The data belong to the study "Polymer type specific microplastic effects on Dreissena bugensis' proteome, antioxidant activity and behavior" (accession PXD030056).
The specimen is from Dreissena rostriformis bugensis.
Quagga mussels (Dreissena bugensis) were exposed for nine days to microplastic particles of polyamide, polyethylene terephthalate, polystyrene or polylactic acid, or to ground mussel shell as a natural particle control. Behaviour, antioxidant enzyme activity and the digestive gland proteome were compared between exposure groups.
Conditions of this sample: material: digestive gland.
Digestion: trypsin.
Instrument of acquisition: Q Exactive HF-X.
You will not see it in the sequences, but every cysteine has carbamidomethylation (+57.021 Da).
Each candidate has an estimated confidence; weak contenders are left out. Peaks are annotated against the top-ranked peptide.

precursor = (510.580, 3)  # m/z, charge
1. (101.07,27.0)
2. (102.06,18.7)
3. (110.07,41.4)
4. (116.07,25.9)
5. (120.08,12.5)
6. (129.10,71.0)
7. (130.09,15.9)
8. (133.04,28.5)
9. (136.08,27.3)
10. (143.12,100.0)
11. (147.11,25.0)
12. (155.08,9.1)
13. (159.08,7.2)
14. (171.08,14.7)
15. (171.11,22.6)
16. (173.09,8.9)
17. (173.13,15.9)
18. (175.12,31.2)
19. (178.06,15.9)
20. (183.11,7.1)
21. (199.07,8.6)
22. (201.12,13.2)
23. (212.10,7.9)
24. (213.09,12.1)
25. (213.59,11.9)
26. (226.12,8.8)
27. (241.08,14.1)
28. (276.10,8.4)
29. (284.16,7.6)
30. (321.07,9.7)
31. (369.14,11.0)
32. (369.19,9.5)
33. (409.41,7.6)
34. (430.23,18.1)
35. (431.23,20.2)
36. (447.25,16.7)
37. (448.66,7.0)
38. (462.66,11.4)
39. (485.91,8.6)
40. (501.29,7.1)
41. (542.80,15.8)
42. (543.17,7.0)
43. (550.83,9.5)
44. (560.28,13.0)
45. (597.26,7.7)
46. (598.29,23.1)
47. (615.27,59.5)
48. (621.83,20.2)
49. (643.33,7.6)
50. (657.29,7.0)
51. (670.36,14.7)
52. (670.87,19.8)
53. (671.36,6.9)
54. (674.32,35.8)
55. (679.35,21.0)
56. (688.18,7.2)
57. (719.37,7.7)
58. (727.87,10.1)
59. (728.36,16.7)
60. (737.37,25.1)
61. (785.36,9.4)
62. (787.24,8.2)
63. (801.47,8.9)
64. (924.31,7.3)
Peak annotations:
imm Q	101.07
a1	102.06
y1	175.12
y3	431.23
y4	560.28
b5-H2O	597.26
b5	615.27
y5-NH3	657.29
y5	674.32
b6	728.36
y6-NH3	785.36
Likeliest peptide: ERDVDLQNEQQR
ID confidence: 0.99
Formula: C60H100N22O25 | Matched intensity: 22% | Bond coverage: 6 of 11 | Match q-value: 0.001 | Source protein: SH3 domain-containing protein (DPMN_194384, A0A9D3XYY4) | Position in protein: 1839-1850